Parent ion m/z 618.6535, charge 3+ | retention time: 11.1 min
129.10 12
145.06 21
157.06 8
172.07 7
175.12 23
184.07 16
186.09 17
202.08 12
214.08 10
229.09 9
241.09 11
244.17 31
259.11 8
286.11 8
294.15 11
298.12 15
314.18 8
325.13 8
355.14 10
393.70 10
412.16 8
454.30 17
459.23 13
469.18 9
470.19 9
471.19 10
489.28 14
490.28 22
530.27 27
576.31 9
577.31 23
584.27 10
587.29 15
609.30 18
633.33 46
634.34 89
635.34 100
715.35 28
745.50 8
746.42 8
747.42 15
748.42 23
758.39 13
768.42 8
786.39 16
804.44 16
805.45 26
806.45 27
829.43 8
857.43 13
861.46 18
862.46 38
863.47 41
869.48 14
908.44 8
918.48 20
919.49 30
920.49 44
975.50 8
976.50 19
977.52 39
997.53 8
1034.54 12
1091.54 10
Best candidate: RGSSAAGQAAQTDAQPLPK
Certainty: confident, 99%
Share of listed intensity explained: 29%
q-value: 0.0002
Organism: Toxoplasma gondii
Ion assignments: y2 (244.17), y4 (454.30), y7 (768.42), y8 (869.48), y9 (997.53), y12(2+) (634.34), b5 (459.23), b6 (530.27), b7 (587.29), b7(2+) (294.15), b8 (715.35), b9 (786.39), b9(2+) (393.70), b10 (857.43), y1-H2O (129.10), b4-NH3(2+) (186.09), a9 (758.39), a10 (829.43)

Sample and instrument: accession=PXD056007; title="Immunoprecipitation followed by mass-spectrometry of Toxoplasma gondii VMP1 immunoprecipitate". organism=Toxoplasma gondii RH. Conditions of this sample: strain: RH TIR1; material: tachyzoites grown in human foreskin fibroblasts; genotype: VMP1 auxin-inducible degron, HA-tagged; treatment: no auxin (IAA); time: 48 h post-infection; extract: anti-HA immunoprecipitate. Digestion was done with trypsin. Mass spectrometer Q Exactive HF, fragmentation HCD.